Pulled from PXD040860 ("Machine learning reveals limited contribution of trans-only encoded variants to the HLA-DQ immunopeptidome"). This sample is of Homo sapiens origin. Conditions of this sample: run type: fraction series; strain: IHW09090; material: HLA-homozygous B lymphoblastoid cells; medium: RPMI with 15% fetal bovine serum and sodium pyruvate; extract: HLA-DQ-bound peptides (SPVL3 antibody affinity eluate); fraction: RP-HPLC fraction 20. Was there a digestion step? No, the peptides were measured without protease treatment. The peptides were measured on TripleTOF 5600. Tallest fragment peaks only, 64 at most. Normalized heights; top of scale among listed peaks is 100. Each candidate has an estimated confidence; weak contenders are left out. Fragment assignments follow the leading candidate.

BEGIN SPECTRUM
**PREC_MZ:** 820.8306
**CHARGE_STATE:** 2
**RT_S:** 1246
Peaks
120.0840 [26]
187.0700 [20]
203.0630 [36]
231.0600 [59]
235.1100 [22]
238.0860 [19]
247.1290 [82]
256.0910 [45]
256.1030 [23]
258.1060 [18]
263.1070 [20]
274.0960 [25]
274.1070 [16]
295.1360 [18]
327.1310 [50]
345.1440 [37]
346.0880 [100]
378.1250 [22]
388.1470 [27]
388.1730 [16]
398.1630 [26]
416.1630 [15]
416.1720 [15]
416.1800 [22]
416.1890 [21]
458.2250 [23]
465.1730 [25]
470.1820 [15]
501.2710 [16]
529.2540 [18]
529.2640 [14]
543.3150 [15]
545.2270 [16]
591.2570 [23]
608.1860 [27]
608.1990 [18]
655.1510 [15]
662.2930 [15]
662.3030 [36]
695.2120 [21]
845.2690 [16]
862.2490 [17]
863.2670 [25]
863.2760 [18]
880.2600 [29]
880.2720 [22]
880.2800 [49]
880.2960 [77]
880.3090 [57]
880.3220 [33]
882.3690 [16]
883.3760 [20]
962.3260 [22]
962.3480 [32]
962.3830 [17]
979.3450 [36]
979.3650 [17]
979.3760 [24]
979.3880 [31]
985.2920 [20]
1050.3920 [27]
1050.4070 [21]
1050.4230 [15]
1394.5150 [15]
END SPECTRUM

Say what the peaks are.
m/z 203.06: a(2)
m/z 231.06: b(2)
m/z 247.13: y(2)
m/z 346.09: b(3)
m/z 388.15: internal DSNA
m/z 591.26: y(6)
m/z 608.19: b(5)
m/z 662.30: y(7)
m/z 695.21: b(6)
m/z 863.27: b(8)-NH3
m/z 880.30: b(8)
m/z 962.35: b(9)-NH3
m/z 979.37: b(9)
m/z 1050.41: b(10)
m/z 1394.52: b(14)

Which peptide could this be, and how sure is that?
DDDFDSNAVAGESALD (near certain)

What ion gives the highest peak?
The ion at m/z 346.0880 is b(3), corresponding to the first 3 residues (DDD), charge 1+.

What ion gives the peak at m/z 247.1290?
Peak at m/z 247.1290, assigned y(2): the last 2 residues (LD), charge 1+.